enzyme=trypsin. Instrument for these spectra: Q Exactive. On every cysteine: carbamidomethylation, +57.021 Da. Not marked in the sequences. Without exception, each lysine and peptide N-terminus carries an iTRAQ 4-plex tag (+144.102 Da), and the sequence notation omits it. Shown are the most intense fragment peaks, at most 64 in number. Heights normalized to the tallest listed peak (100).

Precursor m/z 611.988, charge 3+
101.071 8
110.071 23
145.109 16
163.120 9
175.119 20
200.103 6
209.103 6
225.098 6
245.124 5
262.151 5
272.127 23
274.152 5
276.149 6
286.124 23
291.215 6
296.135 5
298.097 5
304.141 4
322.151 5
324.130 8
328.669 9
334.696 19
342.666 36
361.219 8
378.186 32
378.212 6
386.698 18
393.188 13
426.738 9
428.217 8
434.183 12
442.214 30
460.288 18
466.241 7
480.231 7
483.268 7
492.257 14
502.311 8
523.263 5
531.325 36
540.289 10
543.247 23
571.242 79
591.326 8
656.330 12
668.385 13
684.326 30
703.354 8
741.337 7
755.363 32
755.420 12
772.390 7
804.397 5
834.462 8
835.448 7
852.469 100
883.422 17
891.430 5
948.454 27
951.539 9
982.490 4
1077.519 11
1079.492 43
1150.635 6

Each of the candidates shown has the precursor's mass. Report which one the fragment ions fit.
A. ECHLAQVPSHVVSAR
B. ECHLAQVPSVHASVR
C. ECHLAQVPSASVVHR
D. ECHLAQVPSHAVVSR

ECHLAQVPSHAVVSR, labeled D. Series b and y, matched ions: 21 for A, 21 for B, 20 for C and 24 for D.

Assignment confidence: 99%
Fragment assignments:
852.469,y8
571.242,b3
531.325,y5
342.666,b4(2+)
378.186,b5(2+)
755.363,b5
684.326,b4
442.214,b6(2+)
286.124,b3(2+)
543.247,a3
110.071,imm. H
175.119,y1
334.696,y6(2+)
460.288,y4
883.422,b6
145.109,tag ion
492.257,PSHAV internal
668.385,y6
393.188,PSHA internal
755.420,y7
434.183,b2
656.330,a4
951.539,y9
426.738,y8(2+)
834.462,y8-H2O
101.071,imm. Q
591.326,PSHAVV internal
361.219,y3
835.448,y8-NH3
772.390,y14-NH3(2+)
225.098,SH internal
378.212,y7(2+)
209.103,HA internal
200.103,AQ internal
1150.635,y11
245.124,y2-NH3
274.152,b1
298.097,CH internal
262.151,y2
322.151,PSH internal
296.135,SHA internal
982.490,b7
304.141,PSH-H2O internal